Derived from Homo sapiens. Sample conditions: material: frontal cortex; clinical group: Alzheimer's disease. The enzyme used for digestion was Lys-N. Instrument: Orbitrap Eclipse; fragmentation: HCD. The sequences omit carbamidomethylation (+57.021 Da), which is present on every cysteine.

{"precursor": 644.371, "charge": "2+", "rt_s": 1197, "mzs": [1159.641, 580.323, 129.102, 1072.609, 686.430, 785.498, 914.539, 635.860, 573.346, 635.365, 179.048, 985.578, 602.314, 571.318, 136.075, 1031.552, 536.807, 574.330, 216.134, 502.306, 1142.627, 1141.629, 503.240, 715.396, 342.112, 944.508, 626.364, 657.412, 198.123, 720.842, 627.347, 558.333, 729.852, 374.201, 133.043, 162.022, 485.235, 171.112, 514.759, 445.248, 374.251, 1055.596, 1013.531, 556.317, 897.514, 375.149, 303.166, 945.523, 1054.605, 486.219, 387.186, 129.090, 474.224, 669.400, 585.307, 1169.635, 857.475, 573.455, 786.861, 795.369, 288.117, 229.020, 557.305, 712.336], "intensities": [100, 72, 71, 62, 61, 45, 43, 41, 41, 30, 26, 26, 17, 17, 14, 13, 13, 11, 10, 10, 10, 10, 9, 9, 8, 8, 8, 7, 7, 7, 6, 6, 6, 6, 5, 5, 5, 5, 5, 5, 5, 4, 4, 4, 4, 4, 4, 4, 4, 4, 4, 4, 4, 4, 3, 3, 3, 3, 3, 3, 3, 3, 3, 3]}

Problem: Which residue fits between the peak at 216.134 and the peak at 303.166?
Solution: The gap comes to 87.032. The residue that fits is serine (S), residue mass 87.032.

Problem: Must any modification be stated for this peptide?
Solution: No, none.

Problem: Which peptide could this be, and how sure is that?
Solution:
- KSSAEVIAQARK (very high, 99%)

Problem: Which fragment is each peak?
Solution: 1159.641 is y11 | 580.323 is y11^2+ | 129.102 is y1-H2O | 1072.609 is y10 | 686.430 is y6 | 785.498 is y7 | 914.539 is y8 | 635.860 is p-NH3^2+ | 573.346 is y5 | 635.365 is p-H2O^2+ | 985.578 is y9 | 602.314 is b6 | 571.318 is b11^2+ | 536.807 is y10^2+ | 216.134 is b2 | 502.306 is y4 | 1142.627 is b11 iso1 | 1141.629 is b11 | 503.240 is b5 | 715.396 is b7 | 198.123 is b2-H2O | 374.201 is b4 | 485.235 is b5-H2O | 374.251 is y3 | 556.317 is y5-NH3 | 897.514 is y8-NH3 | 375.149 is int(SSAE) | 303.166 is b3 | 1054.605 is y10-H2O | 486.219 is b5-NH3 | 387.186 is int(SAEV) | 669.400 is y6-NH3 | 288.117 is int(SAE)